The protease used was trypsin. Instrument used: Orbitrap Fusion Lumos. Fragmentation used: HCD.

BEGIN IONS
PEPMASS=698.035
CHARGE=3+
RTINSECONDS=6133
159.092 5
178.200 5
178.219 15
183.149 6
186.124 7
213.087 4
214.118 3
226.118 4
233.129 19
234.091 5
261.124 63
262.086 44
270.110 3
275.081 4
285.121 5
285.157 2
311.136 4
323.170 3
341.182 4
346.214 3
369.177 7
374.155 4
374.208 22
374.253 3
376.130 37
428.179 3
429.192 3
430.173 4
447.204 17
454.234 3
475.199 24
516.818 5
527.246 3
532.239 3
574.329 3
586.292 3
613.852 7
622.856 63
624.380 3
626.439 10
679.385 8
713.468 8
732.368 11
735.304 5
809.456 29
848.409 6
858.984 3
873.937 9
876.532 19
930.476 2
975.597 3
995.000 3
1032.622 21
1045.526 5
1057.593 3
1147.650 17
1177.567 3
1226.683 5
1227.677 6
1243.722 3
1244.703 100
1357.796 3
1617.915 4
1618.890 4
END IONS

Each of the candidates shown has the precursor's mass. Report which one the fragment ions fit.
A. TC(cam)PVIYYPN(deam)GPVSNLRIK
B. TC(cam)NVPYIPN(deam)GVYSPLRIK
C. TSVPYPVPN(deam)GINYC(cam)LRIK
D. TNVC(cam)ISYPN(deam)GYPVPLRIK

Candidate B, TC(cam)NVPYIPN(deam)GVYSPLRIK. The matched b and y ions number 1 for A, 17 for B, 0 for C and 4 for D.

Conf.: high, 99%
Fragment annotation: 186.12 [internal NV-28], 213.09 [internal PN(deam)], 214.12 [internal NV], 233.13 [internal PY-28], 234.09 [a2], 261.12 [internal PY], 262.09 [b2], 270.11 [internal PN(deam)G], 275.08 [internal C(cam)N], 369.18 [internal PN(deam)GV], 374.21 [internal PYI], 376.13 [b3], 447.20 [a4], 475.20 [b4], 516.82 [y9^2], 532.24 [internal PN(deam)GVY], 574.33 [y10^2], 586.29 [internal PYIPN(deam)], 613.85 [y11-18^2], 622.86 [y11^2], 626.44 [y5], 713.47 [y6], 809.46 [y14^2], 858.98 [y15^2], 876.53 [y7], 975.60 [y8], 1032.62 [y9], 1147.65 [y10], 1226.68 [y11-18], 1227.68 [y11-17], 1244.70 [y11], 1357.80 [y12], 1617.92 [y14]